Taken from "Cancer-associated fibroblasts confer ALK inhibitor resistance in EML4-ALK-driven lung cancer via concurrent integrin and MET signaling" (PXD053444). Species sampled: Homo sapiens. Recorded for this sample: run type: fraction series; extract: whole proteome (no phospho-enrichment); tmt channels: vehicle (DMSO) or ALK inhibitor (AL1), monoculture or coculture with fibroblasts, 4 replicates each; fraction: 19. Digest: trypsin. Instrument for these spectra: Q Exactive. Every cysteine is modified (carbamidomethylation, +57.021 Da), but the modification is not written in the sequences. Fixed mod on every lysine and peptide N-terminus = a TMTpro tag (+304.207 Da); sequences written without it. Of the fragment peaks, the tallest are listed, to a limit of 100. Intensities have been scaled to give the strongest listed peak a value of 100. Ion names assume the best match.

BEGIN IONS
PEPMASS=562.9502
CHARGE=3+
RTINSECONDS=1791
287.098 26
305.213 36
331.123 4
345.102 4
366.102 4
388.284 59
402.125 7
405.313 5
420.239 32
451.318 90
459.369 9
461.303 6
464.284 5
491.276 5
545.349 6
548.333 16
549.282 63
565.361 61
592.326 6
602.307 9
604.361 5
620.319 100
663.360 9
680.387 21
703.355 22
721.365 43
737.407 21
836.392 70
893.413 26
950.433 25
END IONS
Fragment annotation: y1 (451.318), y2 (565.361), y3 (680.387), y4 (737.407), b1 (420.239), b2 (549.282), b3 (620.319), b4 (721.365), b5 (836.392), b6 (893.413), b7 (950.433), y2-NH3 (548.333), y3-NH3 (663.360), b3-H2O (602.307), b4-H2O (703.355), a3 (592.326), int(GDN) (287.098), int(TDGG) (331.123), tag ion (305.213)
Peptide: DEATDGGGDNK (prob. 0.99)
Modifications: only the fixed ones
Calculated monoisotopic mass: 1685.8354 Da
Cleavages seen: 10 of 10
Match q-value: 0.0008
From protein: Chromodomain-helicase-DNA-binding protein 4 (CHD4, Q14839)
Residues: 1229-1239
Organism: Homo sapiens
Precursor neutral mass: 1685.829 Da